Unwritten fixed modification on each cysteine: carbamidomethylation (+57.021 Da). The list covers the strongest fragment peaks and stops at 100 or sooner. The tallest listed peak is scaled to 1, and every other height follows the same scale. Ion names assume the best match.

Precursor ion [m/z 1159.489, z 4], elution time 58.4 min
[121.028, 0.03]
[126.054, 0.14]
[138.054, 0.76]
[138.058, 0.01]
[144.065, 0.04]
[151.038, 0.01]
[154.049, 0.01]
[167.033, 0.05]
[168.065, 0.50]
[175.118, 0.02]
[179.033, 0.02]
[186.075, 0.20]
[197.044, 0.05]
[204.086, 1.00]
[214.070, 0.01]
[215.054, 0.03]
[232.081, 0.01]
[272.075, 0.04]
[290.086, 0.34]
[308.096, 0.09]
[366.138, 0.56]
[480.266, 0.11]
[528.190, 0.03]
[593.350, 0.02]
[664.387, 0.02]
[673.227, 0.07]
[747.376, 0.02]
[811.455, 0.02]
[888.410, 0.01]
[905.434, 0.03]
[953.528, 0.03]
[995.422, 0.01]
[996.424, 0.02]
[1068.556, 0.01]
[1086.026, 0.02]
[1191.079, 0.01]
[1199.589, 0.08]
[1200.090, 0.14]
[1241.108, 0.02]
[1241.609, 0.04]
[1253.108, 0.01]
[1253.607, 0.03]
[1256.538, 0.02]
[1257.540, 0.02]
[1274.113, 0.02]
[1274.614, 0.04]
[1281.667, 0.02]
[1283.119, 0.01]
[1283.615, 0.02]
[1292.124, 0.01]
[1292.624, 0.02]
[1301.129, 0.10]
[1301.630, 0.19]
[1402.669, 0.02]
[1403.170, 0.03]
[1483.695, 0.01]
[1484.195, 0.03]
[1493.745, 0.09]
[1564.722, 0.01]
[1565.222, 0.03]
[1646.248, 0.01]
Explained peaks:
y1: 175.118
y4: 480.266
y5: 593.350
y6: 664.387
y7: 811.455
y9: 953.528
y10: 1068.556
y12: 1281.667
y14: 1493.745
y14^2+: 747.376
y21^2+: 1086.026
b9: 905.434
b9-17: 888.410
HexNAc fragment oxonium: 138.054
HexNAc fragment oxonium: 144.065
HexNAc-2H2O oxonium: 168.065
HexNAc-H2O oxonium: 186.075
HexNAc oxonium: 204.086
NeuGc-H2O oxonium: 290.086
NeuGc oxonium: 308.096
HexHexNAc oxonium: 366.138
Hex2HexNAc oxonium: 528.190
Y0^2+: 1199.589
Y1^2+: 1301.129
Y2^2+: 1402.669
Y3^2+: 1483.695
Y4^2+: 1564.722
Y0^2+ isotope: 1200.090
Y1^2+ isotope: 1301.630
Y2^2+ isotope: 1403.170
Y3^2+ isotope: 1484.195
Y4^2+ isotope: 1565.222
Candidate: N[Glycan:HexNAc4Hex5NeuGc2]ISEGFSGIPDNVDAAFALPAHR
Probability correct: 90%
Elemental formula: C190H296N36O97
Protein: Vitronectin (Vtn, P29788)
Location: 241-263
Taxon: Mus musculus
Measured neutral mass: 4633.927 Da
Residues whose order the peaks leave open: N1-I2, S3-I9, P10-D11, N12-V13, P20-H22

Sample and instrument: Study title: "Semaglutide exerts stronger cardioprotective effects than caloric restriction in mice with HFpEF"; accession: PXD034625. The sample was obtained from Mus musculus. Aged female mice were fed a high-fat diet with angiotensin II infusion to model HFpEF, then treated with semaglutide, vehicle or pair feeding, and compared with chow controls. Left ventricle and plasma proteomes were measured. Proteolytic enzyme: trypsin. Spectra were acquired by HCD fragmentation.